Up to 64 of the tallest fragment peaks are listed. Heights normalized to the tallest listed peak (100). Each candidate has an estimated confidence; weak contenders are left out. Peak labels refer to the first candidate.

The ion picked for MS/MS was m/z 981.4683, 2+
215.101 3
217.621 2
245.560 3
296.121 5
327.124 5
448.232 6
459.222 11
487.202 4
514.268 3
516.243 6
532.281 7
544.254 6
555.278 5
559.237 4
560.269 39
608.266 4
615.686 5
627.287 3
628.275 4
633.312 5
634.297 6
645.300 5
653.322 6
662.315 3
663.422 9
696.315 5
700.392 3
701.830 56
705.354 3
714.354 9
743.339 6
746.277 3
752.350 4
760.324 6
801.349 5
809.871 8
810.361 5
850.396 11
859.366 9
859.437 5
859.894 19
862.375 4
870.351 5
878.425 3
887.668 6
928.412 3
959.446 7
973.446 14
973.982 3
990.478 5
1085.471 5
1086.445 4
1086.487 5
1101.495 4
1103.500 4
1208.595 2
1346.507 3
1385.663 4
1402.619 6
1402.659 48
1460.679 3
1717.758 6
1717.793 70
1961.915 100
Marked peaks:
215.101,internal VD
459.222,b(4)
532.281,a(5)
544.254,internal PGFQN
560.269,b(5)
633.312,y(6)
701.830,y(13)^2
714.354,b(7)
743.339,y(14)-H2O^2
752.350,y(14)^2
801.349,y(15)-NH3^2
809.871,y(15)^2
850.396,y(16)-H2O^2
973.446,y(9)
1086.487,b(10)-NH3
1101.495,y(10)
1103.500,b(10)
1402.659,y(13)
1717.793,y(16)
1961.915,precursor
Leading candidate: MIVDTPGFQNPEWGGSAR
Certainty: 99%
Mods: none
Precursor mass error: +6.1 ppm
Explained intensity: 66%
Protein match: Unconventional myosin-XVIIIa (Myo18a, Q9JMH9)
Location: 784-801
Taxon: Mus musculus
Neutral mass: 1960.922 Da
Specificity: one end was not made by the enzyme
Residues whose order the peaks leave open: M1-I2, P6-G7, P11-E12, W13-R18

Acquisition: The sample material stems from Mus musculus. The study asks which proteins interact with or lie close to the radial spoke 3 protein CFAP91 in mouse testis and sperm. Testis lysates from wild-type mice and from Cfap91 knockout mice rescued with a CFAP91-BioID2-3xFLAG transgene were immunoprecipitated with anti-FLAG. Sperm from the same genotypes were biotin-labelled and streptavidin pull-downs were analysed by LC-MS/MS. Conditions of this sample: method: nanoLC-MS/MS, timsTOF Pro. Proteins were cut into peptides with trypsin.